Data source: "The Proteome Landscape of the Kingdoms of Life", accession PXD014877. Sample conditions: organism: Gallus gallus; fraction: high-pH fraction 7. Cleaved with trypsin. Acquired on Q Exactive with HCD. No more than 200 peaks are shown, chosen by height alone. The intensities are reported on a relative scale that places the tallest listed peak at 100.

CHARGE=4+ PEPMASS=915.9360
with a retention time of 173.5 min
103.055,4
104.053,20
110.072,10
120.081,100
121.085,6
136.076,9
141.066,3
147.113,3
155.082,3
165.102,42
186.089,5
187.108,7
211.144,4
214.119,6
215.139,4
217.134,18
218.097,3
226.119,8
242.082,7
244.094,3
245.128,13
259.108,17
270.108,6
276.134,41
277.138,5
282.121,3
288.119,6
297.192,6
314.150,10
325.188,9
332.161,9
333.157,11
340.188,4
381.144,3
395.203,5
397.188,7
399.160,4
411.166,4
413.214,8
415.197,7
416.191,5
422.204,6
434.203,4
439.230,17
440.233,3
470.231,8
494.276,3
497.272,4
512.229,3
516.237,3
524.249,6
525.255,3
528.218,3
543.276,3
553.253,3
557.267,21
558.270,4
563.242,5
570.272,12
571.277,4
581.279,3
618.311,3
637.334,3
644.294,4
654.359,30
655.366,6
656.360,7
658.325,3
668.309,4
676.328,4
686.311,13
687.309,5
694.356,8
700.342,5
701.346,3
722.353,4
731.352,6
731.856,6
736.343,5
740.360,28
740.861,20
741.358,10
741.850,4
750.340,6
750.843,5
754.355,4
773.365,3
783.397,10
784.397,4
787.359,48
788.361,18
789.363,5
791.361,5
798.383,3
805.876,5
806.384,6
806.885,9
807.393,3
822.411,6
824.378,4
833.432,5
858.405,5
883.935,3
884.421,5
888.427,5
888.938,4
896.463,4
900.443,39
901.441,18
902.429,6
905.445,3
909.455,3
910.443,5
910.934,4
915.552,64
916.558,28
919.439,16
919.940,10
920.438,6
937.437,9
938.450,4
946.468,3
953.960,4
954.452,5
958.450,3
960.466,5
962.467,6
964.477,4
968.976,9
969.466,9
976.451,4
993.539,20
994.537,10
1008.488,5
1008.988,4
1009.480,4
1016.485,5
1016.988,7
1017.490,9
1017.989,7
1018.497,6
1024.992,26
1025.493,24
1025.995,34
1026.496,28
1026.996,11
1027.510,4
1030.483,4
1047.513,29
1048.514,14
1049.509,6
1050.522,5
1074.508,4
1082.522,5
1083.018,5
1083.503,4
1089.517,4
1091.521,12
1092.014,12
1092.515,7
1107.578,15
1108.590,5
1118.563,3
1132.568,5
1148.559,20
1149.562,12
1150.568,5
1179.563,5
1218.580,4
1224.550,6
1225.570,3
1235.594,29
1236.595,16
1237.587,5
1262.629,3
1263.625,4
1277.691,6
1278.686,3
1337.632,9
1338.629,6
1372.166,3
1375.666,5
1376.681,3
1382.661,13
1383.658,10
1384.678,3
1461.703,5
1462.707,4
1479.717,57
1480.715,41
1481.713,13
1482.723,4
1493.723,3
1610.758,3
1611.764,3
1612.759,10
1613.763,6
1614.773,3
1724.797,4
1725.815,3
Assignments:
| m/z | ion |
|---|---|
| 104.053 | M immonium |
| 110.072 | H immonium |
| 120.081 | F immonium |
| 121.085 | F immonium iso1 |
| 147.113 | y1 |
| 155.082 | PG internal |
| 186.089 | QG internal |
| 211.144 | IP internal |
| 214.119 | VN internal |
| 215.139 | LT internal |
| 217.134 | PF-CO internal |
| 226.119 | PGA internal |
| 244.094 | DQ internal |
| 245.128 | PF internal |
| 259.108 | b2-NH3 |
| 270.108 | GTE-H2O internal |
| 276.134 | b2 |
| 277.138 | b2 iso1 |
| 282.121 | SGH internal |
| 288.119 | GTE internal |
| 314.150 | PFS-H2O internal |
| 325.188 | PGAV internal |
| 332.161 | PFS internal |
| 333.157 | b3 |
| 395.203 | y3-H2O |
| 411.166 | ESGH internal |
| 413.214 | y3 |
| 416.191 | b4-H2O |
| 434.203 | b4 |
| 439.230 | PGAVN internal |
| 440.233 | PGAVN internal iso1 |
| 470.231 | y4 |
| 557.267 | y5 |
| 558.270 | y5 iso1 |
| 563.242 | b5 |
| 570.272 | PGAVNM internal |
| 571.277 | PGAVNM internal iso1 |
| 658.325 | b6-H2O |
| 676.328 | b6 |
| 686.311 | y6 |
| 687.309 | y6 iso1 |
| 731.352 | y13-H2O^2 |
| 731.856 | y13-H2O^2 iso1 |
| 740.360 | y13^2 |
| 740.861 | y13^2 iso1 |
| 741.358 | y13^2 iso2 |
| 750.340 | b14^2 |
| 750.843 | b14^2 iso1 |
| 787.359 | y7 |
| 788.361 | y7 iso1 |
| 789.363 | y7 iso2 |
| 791.361 | b7 |
| 805.876 | y14^2 |
| 806.384 | y14^2 iso1 |
| 806.885 | b15^2 |
| 807.393 | b15^2 iso1 |
| 900.443 | y8 |
| 901.441 | y8 iso1 |
| 910.443 | b18-H2O^2 |
| 919.439 | b18^2 |
| 919.940 | b18^2 iso1 |
| 920.438 | b18^2 iso2 |
| 960.466 | b19-NH3^2 |
| 968.976 | b19^2 |
| 1016.485 | y19-NH3^2 |
| 1016.988 | b20-H2O^2 |
| 1017.490 | b20-H2O^2 iso1 |
| 1017.989 | b20-H2O^2 iso2 |
| 1018.497 | b20-H2O^2 iso3 |
| 1024.992 | y19^2 |
| 1025.493 | y19^2 iso1 |
| 1025.995 | b20^2 |
| 1026.496 | b20^2 iso1 |
| 1026.996 | b20^2 iso2 |
| 1030.483 | y9-NH3 |
| 1047.513 | y9 |
| 1048.514 | y9 iso1 |
| 1049.509 | y9 iso2 |
| 1082.522 | b21-H2O^2 |
| 1083.018 | b21-H2O^2 iso1 |
| 1089.517 | b10 |
| 1091.521 | b21^2 |
| 1092.014 | b21^2 iso1 |
| 1092.515 | b21^2 iso2 |
| 1148.559 | y10 |
| 1149.562 | y10 iso1 |
| 1150.568 | y10 iso2 |
| 1235.594 | y11 |
| 1236.595 | y11 iso1 |
| 1382.661 | y12 |
| 1383.658 | y12 iso1 |
| 1461.703 | y13-H2O |
| 1462.707 | y13-H2O iso1 |
| 1479.717 | y13 |
| 1480.715 | y13 iso1 |
| 1481.713 | y13 iso2 |
| 1482.723 | y13 iso3 |
| 1610.758 | y14 |
| 1611.764 | y14 iso1 |
| 1612.759 | b15 |
| 1613.763 | b15 iso1 |
| 1614.773 | b15 iso2 |
| 1724.797 | y15 |
Hits:
#1 FQGTELDQGLESGHIPGAVNMPFSTFLTESGHEK (very high)
Formula: C161H242N42O54S | Theoretical neutral mass: 3659.7202 Da | Matched intensity: 67% | Cleavages seen: 24 of 33 | Source protein: Thiosulfate sulfurtransferase (TST, P25324) | Species: Gallus gallus | Measured neutral mass: 3659.715 Da | Residues the ladder does not order: F1-Q2, Q8-L10, E11-H14, P16-A18, H32-E33
Apparently also in the isolation window: YTITLETGEGLYQGINPLEPSPTPR, 3+, precursor 916.14. Ions: y6 654.359, y7 783.397, y9 993.539, b9 1008.488, y10 1107.578, y12 1277.691